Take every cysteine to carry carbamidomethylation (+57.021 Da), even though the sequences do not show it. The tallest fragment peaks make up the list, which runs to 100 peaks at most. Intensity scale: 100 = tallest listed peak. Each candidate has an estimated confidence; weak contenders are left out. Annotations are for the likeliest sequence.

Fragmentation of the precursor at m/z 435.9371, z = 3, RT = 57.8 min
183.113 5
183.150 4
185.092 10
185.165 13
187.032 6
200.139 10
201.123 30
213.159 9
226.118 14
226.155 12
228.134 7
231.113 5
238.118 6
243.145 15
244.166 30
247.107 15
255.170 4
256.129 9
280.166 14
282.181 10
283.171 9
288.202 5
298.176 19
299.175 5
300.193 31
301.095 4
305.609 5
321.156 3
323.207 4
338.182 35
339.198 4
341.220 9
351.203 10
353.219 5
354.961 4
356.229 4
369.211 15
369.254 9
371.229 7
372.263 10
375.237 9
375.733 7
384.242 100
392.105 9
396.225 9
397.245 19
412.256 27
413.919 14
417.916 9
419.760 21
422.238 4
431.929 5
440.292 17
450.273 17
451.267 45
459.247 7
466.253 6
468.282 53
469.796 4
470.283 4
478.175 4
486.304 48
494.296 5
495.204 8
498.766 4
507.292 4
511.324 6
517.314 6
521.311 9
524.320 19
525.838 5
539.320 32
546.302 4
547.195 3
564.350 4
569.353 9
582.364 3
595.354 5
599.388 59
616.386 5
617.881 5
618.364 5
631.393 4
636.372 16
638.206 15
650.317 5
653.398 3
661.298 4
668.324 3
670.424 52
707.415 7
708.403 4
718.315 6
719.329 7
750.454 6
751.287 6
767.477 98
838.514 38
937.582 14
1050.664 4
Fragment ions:
m/z 244.166: y2 +PK
m/z 372.263: y3 +K
m/z 486.304: y4 +N
m/z 599.388: y5 +L
m/z 670.424: y6 +A
m/z 767.477: y7 +P
m/z 384.242: y7 2+
m/z 838.514: y8 +A
m/z 419.760: y8 2+
m/z 937.582: y9 +V
m/z 1050.664: y10 +L
m/z 525.838: y10 2+
m/z 569.353: y11 2+ +S
m/z 617.881: y12 2+ +P
m/z 412.256: y12 3+
m/z 256.129: b3 +APS
m/z 369.211: b4 +L
m/z 468.282: b5 +V
m/z 539.320: b6 +A
m/z 636.372: b7 +P
m/z 707.415: b8 +A
m/z 226.155: y2-H2O
m/z 582.364: y5-NH3
m/z 653.398: y6-NH3
m/z 750.454: y7-NH3
m/z 375.733: y7-NH3 2+
m/z 238.118: b3-H2O
m/z 351.203: b4-H2O
m/z 450.273: b5-H2O
m/z 521.311: b6-H2O
m/z 618.364: b7-H2O
m/z 228.134: a3
m/z 341.220: a4
m/z 511.324: a6
m/z 183.113: internal-SL-H2O
m/z 185.092: internal-PS
m/z 185.165: internal-LV-CO
m/z 201.123: internal-SL
m/z 213.159: internal-LV
m/z 243.145: internal-NK
m/z 280.166: internal-PSL-H2O
m/z 282.181: internal-PAL
m/z 298.176: internal-PSL
m/z 300.193: internal-SLV
m/z 353.219: internal-APAL
m/z 356.229: internal-LNK
m/z 371.229: internal-SLVA
m/z 396.225: internal-PALN
m/z 397.245: internal-PSLV
m/z 524.320: internal-PALNK
Sequences that fit:
  APSLVAPALNKPK (almost certain)
Chemical formula: C60H104N16O16
Precursor mass error: +6.0 ppm
Explained intensity: 72%
Bond coverage: 11 of 12
Protein: Microtubule-associated protein RP/EB family member 1 (MAPRE1, Q15691)
Location: 138-150
Protein's organism: Homo sapiens
Order not shown by the fragments: P12-K13

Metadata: The sample was taken from Homo sapiens. Fragmented using HCD.